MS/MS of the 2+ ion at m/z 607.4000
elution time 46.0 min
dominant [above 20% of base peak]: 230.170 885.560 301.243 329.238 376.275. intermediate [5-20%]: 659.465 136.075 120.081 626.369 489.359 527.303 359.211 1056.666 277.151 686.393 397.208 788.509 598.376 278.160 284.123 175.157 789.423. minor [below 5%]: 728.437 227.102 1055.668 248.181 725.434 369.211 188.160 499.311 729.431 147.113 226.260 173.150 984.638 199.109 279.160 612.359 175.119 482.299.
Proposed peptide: [TMT6plex]-VPEGLLK[TMT6plex] (high)
Modifications: a TMT 6/10/11-plex tag on the N-terminus and a TMT 6/10/11-plex tag on K7
Calculated monoisotopic mass: 1212.7848 Da
Precursor error: +0.6 ppm
Matched intensity: 67%
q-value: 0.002
Neutral mass: 1212.785 Da
Order not shown by the fragments: none
Annotation: 199.109 = int. PE-CO; 227.102 = int. PE; 230.170 = cleaved tag; 284.123 = int. PEG; 301.243 = a1; 329.238 = b1; 376.275 = y1; 397.208 = int. PEGL; 489.359 = y2; 612.359 = b4; 659.465 = y4; 725.434 = b5; 788.509 = y5; 885.560 = y6

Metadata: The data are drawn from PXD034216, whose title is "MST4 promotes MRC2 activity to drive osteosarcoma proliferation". Sampled organism(s): Homo sapiens. The protease here was trypsin. Precursors were fragmented using HCD; instrument: Orbitrap Fusion.